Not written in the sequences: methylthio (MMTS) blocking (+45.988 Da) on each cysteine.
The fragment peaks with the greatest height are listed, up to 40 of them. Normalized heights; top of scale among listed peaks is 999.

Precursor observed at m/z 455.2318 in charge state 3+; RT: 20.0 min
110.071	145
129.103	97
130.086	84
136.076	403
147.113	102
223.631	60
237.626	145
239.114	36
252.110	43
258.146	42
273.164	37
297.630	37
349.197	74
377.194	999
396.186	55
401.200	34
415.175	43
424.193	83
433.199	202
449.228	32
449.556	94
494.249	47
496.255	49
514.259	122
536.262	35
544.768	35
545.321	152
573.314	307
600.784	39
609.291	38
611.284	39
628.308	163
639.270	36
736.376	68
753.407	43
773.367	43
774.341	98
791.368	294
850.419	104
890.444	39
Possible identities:
#1 RGYPVYNHTEK [0.99]
Theoretical neutral mass: 1362.6680 Da; Explained intensity: 87%; Cleavages seen: 8 of 10; From protein: Glycine N-acyltransferase-like protein (Glyatl1, B1H250); Protein positions: 257-267; Measured neutral mass: 1362.674 Da; Order not fixed by the main ion series: R1-Y3
What each peak is:
147.113  y1
514.259  y4
628.308  y5
791.368  y6
396.186  y6++
890.444  y7
377.194  b3
237.626  b4++
573.314  b5
736.376  b6
850.419  b7
494.249  b8++
544.768  b9++
609.291  b10++
129.103  y1-H2O
130.086  y1-NH3
258.146  y2-H2O
496.255  y4-H2O
611.284  y5-NH3
773.367  y6-H2O
774.341  y6-NH3
349.197  a3
545.321  a5
449.228  parent-H2O+++
449.556  parent-NH3+++
239.114  int(HT)
252.110  int(NH)
415.175  int(YNH)
110.071  imm(H)
136.076  imm(Y)

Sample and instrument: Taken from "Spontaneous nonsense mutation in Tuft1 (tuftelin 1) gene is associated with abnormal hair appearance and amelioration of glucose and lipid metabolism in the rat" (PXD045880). The biological source of the sample is Rattus norvegicus. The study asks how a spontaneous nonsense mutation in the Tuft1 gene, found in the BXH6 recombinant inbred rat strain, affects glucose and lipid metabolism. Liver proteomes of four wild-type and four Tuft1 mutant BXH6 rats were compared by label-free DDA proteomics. Sample details: strain: BXH6 recombinant inbred; material: liver; genotype: Tuft1 nonsense mutant. The protease used was trypsin. Tandem mass spectra were obtained on Orbitrap Exploris 480 by means of HCD fragmentation.